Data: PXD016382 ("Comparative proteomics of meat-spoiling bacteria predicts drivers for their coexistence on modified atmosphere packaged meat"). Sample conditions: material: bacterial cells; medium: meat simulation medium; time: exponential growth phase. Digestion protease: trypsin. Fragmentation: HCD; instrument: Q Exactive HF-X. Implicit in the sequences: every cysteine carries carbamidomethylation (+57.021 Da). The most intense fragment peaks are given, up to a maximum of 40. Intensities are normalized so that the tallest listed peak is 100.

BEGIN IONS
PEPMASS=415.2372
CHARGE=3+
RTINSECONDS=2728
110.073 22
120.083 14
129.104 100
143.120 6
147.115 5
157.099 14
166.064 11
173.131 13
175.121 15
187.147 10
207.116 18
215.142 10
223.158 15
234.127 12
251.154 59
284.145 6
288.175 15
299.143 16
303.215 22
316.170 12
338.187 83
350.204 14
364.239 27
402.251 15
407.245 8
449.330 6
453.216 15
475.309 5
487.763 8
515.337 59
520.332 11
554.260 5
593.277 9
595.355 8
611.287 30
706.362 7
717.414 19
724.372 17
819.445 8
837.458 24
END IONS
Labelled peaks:
imm. H	110.073
a2	129.104
b2	157.099
y1	175.121
int. LH-CO	223.158
int. LH	251.154
y2	338.187
int. LHL	364.239
b4	407.245
y3	453.216
y8²⁺	487.763
b5	520.332
y4	554.260
y5-H2O	593.277
y5	611.287
y6-H2O	706.362
y6	724.372
y7-H2O	819.445
y7	837.458
Proposed sequence: GVLHLIGTDYR
Assignment confidence: 99%
Calculated mass: 1242.6721 Da
Backbone bonds with an ion: 9 of 10
Protein match: Uncharacterized protein (BTBSAS_80039, A0A1D2LHG5)
Location: 46-56
Species: Brochothrix thermosphacta
Precursor neutral mass: 1242.690 Da
Stretches of unproven order: G1-V2